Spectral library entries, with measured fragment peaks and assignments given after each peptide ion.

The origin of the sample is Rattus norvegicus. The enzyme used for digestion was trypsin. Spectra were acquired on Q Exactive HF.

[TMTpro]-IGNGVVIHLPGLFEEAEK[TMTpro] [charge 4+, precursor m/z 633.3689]
110.071=27 imm H
120.081=59 imm F
155.082=9 int. PG
162.058=8
173.092=7 int. EA-CO
187.144=5
201.087=6 int. EA
215.139=4
230.170=5
241.082=6 int. EE-H2O
249.123=4 int. FE-CO
251.150=5 int. IH
259.092=7 int. EE
268.166=8 int. LPG
275.142=10
277.118=10 int. FE
303.137=22
305.214=8 cleaved tag
386.175=48
387.239=4
388.288=5
404.185=20
415.234=3 int. PGLF
418.298=5 b1
419.257=3
450.317=4
451.320=74 y1
471.264=5
499.259=12
502.295=4
520.305=27
538.353=9
544.277=8 int. PGLFE
562.352=24 y2-H2O
580.363=50 y2
589.363=6 b3
605.394=15
615.379=7
635.405=80
646.385=18 b4
651.400=28 y3
673.319=4 int. PGLFEE
715.395=4
732.423=4
745.453=23 b5
749.448=36
760.416=9
762.430=6 y4-H2O
780.442=12 y4
844.521=40 b6
862.529=4
957.605=56 b7
1066.670=11 a8
1094.665=100 b8
1179.755=8 a9
1207.749=91 b9
1303.798=5
1361.823=45 b11
1446.912=23 a12
1474.907=54 b12
1593.981=10 a13
1621.975=25 b13
1751.017=31 b14
1880.055=9 b15
Match confidence: very high, 99%

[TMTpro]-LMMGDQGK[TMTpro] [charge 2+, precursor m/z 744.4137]
110.071=13
120.081=2
173.150=2
175.119=5
230.170=16
232.177=3
233.180=7
274.188=2
305.215=17 cleaved tag
323.225=9
348.257=3
388.288=5
390.304=10 a1
418.299=26 b1
420.242=10
451.320=15 y1
508.342=14 y2
519.310=5
522.358=2
549.339=17 b2
576.332=10
619.374=8 y3-NH3
636.401=17 y3
637.383=2
645.396=3
650.243=2
652.385=3 a3
673.385=6
675.374=2
680.380=10 b3
700.301=4
735.408=2 prec-H2O²⁺
737.402=4 b4
751.427=4 y4
763.328=2
765.480=2
808.449=15 y5
852.428=27 b5
910.394=2
915.408=2
933.570=4
939.490=14 y6
952.493=2 a6
980.487=9 b6
1028.494=3
1037.508=4 b7
1055.517=3
1070.531=19 y7
1094.509=2
1102.537=4
1183.615=7
1255.651=4
1258.659=8
1309.665=5
1314.682=11
1326.684=54
1331.700=100
1359.699=2
1470.797=2
1487.821=95 prec
1535.860=2
1617.898=2
1690.981=5
1792.025=3
Match confidence: very high, 99%

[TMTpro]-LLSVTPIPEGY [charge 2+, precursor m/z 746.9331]
110.071=3
120.081=5
136.076=9 imm Y
159.092=2
165.055=2
169.061=2 int. EG-H2O
182.081=20 y1
183.113=2
183.149=11 int. PI-CO
187.071=2 int. EG
193.097=2
199.108=58 int. TP
211.144=4 int. PI
227.103=88 int. PE
230.170=3
233.180=2
239.103=8 y2
270.145=3
284.124=29 int. PEG
302.135=5
304.129=3
305.215=6 cleaved tag
332.124=2
350.135=12 y3-H2O
350.240=2
368.145=9 y3
378.130=8
390.304=9 a1
409.769=4
417.295=1
418.299=37 b1
419.193=4
447.187=9 y4-H2O
449.291=1
451.320=6
465.198=95 y4
503.388=3 a2
531.383=37 b2
550.388=2
578.281=1 y5
590.420=3 a3
600.404=12 b3-H2O
617.411=2
618.415=60 b3
671.479=2
675.336=2 y6
687.477=2
689.489=12 a4
699.473=22 b4-H2O
717.483=50 b4
774.498=15
774.549=2
790.536=6 a5
800.520=58 b5-H2O
817.529=3
818.531=100 b5
853.586=5
871.557=6
887.589=2 a6
897.573=6 b6-H2O
915.584=12 b6
1000.673=13 a7
1010.658=1 b7-H2O
1028.668=31 b7
Match confidence: very high, 99%

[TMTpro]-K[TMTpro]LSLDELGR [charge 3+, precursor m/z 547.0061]
110.071=3
112.087=2 imm R-NH3
120.081=2
136.076=12
143.118=3
158.092=4 y1-NH3
175.119=8 y1
215.114=2 y2-NH3
230.170=5
232.140=1 y2
233.180=2
254.150=2
305.215=3 cleaved tag
306.181=2
323.226=1
345.224=8 y3
355.265=1
406.262=1
418.299=2
434.257=15
469.320=2 b3²⁺
474.267=22 y4
486.288=2
519.346=3
589.293=2 y5
599.373=1
605.358=5
676.395=15
737.516=3 b1
755.440=2
759.402=2
789.410=6 y7
839.458=5
902.494=9 y8
1004.604=4
1009.623=6
1134.651=4
1165.742=11 b5
1234.694=1
1246.697=3
1252.718=7
1266.791=3 a6
1294.786=15 b6
1300.707=8
1308.742=8
1311.743=5
1316.732=10
1318.730=30
1322.753=5
1324.753=14
1326.760=11
1328.771=25
1330.769=13
1346.725=4
1356.759=8
1407.852=2
1409.841=5
1460.843=3
1464.860=8
1477.865=49
1482.881=100
1506.863=4
1511.882=3
1639.004=56 prec
Match confidence: very high, 99%

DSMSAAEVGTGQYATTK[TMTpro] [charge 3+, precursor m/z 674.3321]
110.071=6
120.081=18
136.076=61 imm Y
143.082=6 int. AA
159.076=15 int. SA
175.071=12 a2
186.087=14 int. GQ
191.085=5 int. SM-CO
201.069=5 int. SM-H2O
201.087=10 int. AE
203.066=14 b2
207.113=5
219.080=7 int. SM
230.114=6 int. SAA
230.170=9
233.125=4
272.106=5
272.124=5 int. AAE
287.135=6 int. TGQ
288.101=6
305.214=6 cleaved tag
306.112=5 a3
316.096=18 b3-H2O
323.225=12
326.146=5
334.107=7 b3
343.125=5
344.156=6 int. GTGQ
359.156=9 int. SAAE
369.176=5
385.118=5
388.288=5
403.129=18 b4-H2O
421.139=8 b4
425.214=4
443.225=6
451.320=78 y1
474.164=11 b5-H2O
492.176=5 b5
522.357=9
545.202=7 b6-H2O
552.368=77 y2
563.213=8 b6
585.351=5
617.394=21
635.405=9 y3-H2O
652.413=5
653.416=100 y3
688.431=9
692.255=10 b7
706.442=32 y4-H2O
724.453=61 y4
773.312=5 b8-H2O
791.324=5 b8
829.420=18
869.505=19 y5-H2O
887.516=28 y5
958.463=12
1054.580=8 y7-H2O
1072.595=5 y7
1194.637=5
1212.651=6 y9-H2O
1230.667=5 y9
1317.610=4
Match confidence: very high, 99%

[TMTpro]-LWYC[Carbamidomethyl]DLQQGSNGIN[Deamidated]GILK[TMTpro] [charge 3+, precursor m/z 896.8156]
110.071=10
120.081=17
136.076=17 imm Y
138.055=6
175.119=12
201.123=6
211.144=6
230.170=11
251.103=48
259.104=5 int. GSN
261.160=5
276.065=11 int. C[Carbamidomethyl]D
277.119=18
279.098=37
290.146=6
305.215=12 cleaved tag
316.125=6 int. GSNG
323.225=11
376.187=6
384.188=5
390.304=6 a1
392.182=16
418.299=35 b1
427.157=10
451.320=60 y1
495.220=5
555.214=7
564.404=65 y2
604.379=36 b2
677.489=16 y3
734.423=11
734.510=38 y4
739.448=9 a3
767.442=47 b3
783.374=17
831.522=9
849.537=97 y5
869.484=6
912.415=6
927.473=18 b4
962.623=7 y6
969.440=11
970.442=46
1019.644=13 y7
1042.499=100 b5
1083.524=27
1119.551=9
1127.590=9 a6
1155.584=54 b6
1172.610=11
1197.614=10
1255.647=8 a7
1283.643=40 b7
1293.661=22
1294.666=98
1411.701=20 b8
1425.703=15
1468.723=12 b9
1512.739=10
1673.765=5
1709.798=10 b12-NH3
1726.816=18 b12
1788.795=7
1792.988=22
Match confidence: very high, 99%